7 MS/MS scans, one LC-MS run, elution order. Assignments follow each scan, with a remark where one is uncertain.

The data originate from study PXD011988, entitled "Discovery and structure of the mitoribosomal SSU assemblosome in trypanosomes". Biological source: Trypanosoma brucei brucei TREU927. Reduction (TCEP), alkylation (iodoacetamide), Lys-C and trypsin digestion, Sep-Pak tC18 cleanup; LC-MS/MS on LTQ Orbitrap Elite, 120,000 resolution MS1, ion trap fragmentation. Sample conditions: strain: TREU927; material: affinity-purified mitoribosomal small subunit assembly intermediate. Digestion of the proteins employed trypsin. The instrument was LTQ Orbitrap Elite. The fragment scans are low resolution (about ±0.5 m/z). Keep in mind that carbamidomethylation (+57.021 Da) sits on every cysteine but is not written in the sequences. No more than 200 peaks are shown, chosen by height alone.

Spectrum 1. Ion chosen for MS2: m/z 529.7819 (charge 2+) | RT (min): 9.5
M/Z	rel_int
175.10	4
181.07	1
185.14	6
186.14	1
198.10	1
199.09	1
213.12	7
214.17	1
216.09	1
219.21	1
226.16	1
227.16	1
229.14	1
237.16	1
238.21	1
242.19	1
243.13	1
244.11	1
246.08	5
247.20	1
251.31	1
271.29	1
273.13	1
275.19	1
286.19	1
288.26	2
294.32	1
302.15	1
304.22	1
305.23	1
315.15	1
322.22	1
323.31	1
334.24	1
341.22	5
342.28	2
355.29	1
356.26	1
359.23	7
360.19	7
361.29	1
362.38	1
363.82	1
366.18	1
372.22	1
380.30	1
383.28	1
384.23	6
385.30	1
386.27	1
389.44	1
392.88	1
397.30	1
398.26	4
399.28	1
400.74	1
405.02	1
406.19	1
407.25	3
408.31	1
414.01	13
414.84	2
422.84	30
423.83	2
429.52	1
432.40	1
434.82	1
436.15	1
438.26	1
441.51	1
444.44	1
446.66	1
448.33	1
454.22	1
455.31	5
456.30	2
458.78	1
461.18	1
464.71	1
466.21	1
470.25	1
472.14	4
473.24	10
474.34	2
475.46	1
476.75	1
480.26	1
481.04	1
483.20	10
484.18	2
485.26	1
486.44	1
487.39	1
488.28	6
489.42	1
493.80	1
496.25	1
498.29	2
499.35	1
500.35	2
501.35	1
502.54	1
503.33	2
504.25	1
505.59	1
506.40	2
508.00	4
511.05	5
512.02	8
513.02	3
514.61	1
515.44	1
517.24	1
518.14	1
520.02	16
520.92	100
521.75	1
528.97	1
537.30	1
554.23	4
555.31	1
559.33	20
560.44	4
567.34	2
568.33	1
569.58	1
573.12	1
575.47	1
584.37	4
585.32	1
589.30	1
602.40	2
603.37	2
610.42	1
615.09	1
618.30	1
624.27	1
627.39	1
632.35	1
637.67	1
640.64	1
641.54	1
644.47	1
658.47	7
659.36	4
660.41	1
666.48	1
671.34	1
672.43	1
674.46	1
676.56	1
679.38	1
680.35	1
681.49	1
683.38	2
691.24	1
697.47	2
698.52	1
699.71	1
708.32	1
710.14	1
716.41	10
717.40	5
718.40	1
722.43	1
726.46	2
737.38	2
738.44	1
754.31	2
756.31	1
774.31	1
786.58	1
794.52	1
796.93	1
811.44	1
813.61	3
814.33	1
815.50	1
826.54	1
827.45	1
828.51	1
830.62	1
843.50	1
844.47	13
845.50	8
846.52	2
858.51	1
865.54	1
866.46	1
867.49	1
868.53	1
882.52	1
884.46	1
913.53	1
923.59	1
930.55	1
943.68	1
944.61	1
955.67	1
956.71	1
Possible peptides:
* QSGQVAEALR: 99%
Cleavages seen: 6 of 9
From protein: Uncharacterized protein (Tb11.01.6710, Q381S8)
Protein positions: 634-643
Annotated peaks: 175.10 y1 | 288.26 y2 | 341.22 y3-H2O | 359.23 y3 | 384.23 b4-NH3 | 385.30 b4-NH3 iso1 | 483.20 b5-NH3 | 484.18 b5-NH3 iso1 | 488.28 y4 | 489.42 y4 iso1 | 500.35 b5 | 520.92 prec-H2O^2+ | 554.23 b6-NH3 | 555.31 b6-NH3 iso1 | 559.33 y5 | 560.44 y5 iso1 | 658.47 y6

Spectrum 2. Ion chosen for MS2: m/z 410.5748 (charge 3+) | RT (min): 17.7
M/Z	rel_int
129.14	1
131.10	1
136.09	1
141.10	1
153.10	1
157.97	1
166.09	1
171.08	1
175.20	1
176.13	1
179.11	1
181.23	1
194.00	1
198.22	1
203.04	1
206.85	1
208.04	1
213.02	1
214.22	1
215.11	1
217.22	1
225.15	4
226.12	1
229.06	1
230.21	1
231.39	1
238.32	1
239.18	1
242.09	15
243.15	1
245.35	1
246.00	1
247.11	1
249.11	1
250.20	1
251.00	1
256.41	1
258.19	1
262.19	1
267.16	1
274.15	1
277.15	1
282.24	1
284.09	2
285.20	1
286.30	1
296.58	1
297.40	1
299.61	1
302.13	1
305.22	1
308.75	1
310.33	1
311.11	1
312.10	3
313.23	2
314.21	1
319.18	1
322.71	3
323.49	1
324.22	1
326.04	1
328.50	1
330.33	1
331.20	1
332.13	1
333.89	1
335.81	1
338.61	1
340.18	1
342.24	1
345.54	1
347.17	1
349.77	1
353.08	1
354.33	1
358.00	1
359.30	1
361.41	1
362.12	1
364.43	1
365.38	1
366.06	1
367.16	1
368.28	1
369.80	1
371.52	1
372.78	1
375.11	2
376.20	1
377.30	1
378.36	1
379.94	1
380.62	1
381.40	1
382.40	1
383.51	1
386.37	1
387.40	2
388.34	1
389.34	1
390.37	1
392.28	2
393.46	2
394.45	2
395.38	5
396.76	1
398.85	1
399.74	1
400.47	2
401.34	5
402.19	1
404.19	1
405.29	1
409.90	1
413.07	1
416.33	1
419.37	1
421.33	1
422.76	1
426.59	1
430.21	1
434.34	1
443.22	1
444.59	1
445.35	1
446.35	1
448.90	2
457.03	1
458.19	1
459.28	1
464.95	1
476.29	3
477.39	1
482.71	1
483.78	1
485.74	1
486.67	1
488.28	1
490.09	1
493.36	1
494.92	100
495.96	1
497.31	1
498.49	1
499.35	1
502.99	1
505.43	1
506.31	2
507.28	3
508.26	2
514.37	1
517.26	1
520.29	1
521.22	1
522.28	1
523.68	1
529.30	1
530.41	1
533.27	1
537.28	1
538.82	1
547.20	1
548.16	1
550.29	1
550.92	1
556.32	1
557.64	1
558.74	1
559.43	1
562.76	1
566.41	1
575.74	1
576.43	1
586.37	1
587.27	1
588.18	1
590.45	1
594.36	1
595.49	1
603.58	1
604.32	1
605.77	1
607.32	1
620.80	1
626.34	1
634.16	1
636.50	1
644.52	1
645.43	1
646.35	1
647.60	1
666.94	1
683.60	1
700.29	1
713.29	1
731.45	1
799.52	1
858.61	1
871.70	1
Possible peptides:
* IQPALAHLPNR: 65%
* other: 35%
Annotated peaks: 225.15 b2-NH3 | 242.09 b2 | 392.28 b4-H2O | 494.92 y9^2+ | 506.31 b5-NH3

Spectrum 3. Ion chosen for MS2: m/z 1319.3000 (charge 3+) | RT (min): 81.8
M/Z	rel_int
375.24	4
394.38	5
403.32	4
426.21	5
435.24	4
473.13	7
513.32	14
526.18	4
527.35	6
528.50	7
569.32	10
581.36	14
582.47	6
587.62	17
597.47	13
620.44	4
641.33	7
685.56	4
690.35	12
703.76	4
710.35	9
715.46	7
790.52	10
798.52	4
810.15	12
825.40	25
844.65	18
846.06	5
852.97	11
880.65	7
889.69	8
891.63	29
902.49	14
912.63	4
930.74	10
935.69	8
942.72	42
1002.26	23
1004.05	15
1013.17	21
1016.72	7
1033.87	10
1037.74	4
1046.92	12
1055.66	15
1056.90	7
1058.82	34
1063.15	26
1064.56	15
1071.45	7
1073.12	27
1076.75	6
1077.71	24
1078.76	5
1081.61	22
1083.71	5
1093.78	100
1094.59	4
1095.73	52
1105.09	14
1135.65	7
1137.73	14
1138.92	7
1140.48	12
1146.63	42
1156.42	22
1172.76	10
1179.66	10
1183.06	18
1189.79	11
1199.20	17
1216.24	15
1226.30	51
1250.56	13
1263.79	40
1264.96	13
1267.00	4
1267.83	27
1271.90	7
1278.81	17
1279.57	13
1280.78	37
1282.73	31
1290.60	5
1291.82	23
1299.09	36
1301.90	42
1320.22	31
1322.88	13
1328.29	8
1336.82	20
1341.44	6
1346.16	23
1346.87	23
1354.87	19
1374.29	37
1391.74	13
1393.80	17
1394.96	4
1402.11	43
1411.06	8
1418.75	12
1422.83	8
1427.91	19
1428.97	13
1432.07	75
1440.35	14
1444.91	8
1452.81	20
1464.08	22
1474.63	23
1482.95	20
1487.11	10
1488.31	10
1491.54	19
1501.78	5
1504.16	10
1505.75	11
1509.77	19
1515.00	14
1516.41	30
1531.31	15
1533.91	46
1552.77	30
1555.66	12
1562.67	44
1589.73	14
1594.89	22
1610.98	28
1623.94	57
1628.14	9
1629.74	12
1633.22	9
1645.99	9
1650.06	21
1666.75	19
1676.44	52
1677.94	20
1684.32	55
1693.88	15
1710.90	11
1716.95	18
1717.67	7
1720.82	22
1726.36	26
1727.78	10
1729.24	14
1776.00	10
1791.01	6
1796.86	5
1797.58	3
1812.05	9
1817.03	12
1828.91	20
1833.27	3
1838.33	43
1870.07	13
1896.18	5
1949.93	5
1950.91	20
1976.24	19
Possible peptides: unassigned

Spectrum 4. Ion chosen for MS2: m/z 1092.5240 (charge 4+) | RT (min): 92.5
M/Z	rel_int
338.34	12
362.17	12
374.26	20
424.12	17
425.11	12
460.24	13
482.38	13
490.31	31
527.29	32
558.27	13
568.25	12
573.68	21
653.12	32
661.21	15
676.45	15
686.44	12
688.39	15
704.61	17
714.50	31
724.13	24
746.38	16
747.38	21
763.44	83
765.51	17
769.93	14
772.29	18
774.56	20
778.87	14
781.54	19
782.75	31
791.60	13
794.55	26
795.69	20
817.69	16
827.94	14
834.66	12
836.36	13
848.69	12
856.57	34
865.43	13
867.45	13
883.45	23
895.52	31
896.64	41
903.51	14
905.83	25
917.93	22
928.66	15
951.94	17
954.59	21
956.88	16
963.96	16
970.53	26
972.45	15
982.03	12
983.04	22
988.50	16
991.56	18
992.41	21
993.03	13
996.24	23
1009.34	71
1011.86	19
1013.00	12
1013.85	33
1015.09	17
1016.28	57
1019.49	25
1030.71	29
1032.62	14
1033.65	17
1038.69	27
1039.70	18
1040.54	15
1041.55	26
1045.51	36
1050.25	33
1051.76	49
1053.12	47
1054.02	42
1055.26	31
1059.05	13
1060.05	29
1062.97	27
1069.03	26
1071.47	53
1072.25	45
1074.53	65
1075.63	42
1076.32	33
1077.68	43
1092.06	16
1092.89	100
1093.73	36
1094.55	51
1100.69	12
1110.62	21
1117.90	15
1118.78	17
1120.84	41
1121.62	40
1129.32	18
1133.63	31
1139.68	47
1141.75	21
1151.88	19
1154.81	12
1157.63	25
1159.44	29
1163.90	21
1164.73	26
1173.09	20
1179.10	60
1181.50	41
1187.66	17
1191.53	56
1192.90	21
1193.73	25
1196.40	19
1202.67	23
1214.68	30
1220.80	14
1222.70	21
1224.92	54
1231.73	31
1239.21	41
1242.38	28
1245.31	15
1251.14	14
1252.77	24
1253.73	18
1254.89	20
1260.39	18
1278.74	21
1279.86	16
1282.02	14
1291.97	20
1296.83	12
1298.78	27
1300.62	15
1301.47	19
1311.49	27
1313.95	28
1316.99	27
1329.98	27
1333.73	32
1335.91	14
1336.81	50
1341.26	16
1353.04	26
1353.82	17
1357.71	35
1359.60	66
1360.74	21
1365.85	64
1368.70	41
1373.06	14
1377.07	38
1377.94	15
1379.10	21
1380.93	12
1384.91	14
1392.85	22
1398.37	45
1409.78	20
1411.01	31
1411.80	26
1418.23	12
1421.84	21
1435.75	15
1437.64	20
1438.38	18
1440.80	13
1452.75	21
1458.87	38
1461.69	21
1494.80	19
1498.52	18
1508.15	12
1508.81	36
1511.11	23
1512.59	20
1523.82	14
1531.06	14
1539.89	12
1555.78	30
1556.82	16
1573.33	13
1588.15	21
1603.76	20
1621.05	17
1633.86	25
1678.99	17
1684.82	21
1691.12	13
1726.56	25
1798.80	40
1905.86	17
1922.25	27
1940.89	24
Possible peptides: none found

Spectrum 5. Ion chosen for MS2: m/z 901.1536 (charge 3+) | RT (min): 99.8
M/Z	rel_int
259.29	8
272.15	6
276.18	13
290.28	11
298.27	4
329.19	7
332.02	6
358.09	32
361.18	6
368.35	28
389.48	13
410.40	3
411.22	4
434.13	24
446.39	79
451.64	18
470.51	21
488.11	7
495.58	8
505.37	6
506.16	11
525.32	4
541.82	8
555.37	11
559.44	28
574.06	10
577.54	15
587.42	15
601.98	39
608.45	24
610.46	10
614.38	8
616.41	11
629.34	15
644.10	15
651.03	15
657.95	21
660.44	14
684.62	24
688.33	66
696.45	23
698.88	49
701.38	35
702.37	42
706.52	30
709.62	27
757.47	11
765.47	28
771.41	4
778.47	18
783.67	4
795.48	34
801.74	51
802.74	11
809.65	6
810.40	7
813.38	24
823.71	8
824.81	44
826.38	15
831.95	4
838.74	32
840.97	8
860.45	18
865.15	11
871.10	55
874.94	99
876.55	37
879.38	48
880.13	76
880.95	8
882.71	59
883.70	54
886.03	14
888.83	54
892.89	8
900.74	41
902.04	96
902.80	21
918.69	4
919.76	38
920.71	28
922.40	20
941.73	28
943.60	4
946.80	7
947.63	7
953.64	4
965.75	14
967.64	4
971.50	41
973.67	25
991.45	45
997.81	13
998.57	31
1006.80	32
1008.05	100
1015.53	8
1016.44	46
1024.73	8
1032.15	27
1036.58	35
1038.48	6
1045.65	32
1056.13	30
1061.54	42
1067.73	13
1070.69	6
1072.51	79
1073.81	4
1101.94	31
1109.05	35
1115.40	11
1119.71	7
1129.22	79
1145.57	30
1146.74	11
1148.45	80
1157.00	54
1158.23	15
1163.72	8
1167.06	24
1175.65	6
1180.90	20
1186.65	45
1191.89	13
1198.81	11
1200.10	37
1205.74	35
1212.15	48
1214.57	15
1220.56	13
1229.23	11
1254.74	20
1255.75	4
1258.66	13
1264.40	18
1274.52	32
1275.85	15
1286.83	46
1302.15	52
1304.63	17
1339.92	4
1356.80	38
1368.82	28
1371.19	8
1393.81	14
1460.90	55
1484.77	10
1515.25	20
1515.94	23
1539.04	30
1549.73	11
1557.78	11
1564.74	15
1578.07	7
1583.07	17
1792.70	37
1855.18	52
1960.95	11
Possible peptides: none found

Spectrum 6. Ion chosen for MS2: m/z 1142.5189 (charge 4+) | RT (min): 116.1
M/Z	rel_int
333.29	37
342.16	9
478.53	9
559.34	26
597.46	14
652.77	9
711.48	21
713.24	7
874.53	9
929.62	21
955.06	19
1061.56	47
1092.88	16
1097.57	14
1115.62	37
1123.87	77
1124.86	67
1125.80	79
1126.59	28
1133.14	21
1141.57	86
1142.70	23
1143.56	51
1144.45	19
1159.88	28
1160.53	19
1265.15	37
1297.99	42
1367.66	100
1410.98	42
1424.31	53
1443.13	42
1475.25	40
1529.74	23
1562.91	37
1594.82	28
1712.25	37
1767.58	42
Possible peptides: unknown

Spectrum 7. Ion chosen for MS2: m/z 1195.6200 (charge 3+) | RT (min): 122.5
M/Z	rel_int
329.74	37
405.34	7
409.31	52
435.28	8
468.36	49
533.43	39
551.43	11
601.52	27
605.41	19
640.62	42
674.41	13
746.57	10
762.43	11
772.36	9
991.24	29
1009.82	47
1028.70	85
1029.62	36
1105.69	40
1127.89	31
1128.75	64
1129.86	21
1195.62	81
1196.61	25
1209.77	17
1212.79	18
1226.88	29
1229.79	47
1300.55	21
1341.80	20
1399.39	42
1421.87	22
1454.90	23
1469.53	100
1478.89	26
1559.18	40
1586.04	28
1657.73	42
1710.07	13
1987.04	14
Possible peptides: no confident match